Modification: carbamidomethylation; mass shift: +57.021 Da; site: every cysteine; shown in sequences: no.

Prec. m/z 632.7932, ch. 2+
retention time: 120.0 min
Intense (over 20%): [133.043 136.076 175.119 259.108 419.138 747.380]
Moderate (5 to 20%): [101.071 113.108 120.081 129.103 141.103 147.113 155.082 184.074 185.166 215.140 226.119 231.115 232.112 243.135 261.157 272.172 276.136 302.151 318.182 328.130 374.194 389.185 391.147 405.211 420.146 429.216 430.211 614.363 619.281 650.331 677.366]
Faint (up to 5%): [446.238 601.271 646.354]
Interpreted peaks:
147.113 → y1 +K
261.157 → y2 +N
318.182 → y3 +G
446.238 → y4 +Q
650.331 → y6 +GF
747.380 → y7 +P
374.194 → y7^2
259.108 → b2 +[Gln->pyro-Glu]-QF
419.138 → b3 +C
129.103 → y1-H2O
231.115 → a2
391.147 → a3
302.151 → int. PGF
430.211 → int. PGFQ
601.271 → int. PGFQGN
101.071 → Q immonium
120.081 → F immonium
133.043 → C(cam) immonium
Leading candidate: [Gln->pyro-Glu]-QFCVPGFQGNK
Posterior probability: 99%
Modifications: cyclisation to pyroglutamate on the N-terminus; Calculated monoisotopic mass: 1263.5706 Da; Intensity explained: 60%; Bond coverage: 8 of 10; Neutral mass: 1263.572 Da

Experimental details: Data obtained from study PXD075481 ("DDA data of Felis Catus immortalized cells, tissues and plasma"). The sample is from Felis catus. Experimental condition: material: brain tissue; health: healthy. Protein cleavage by trypsin. Fragmentation: HCD; instrument: Q Exactive HF.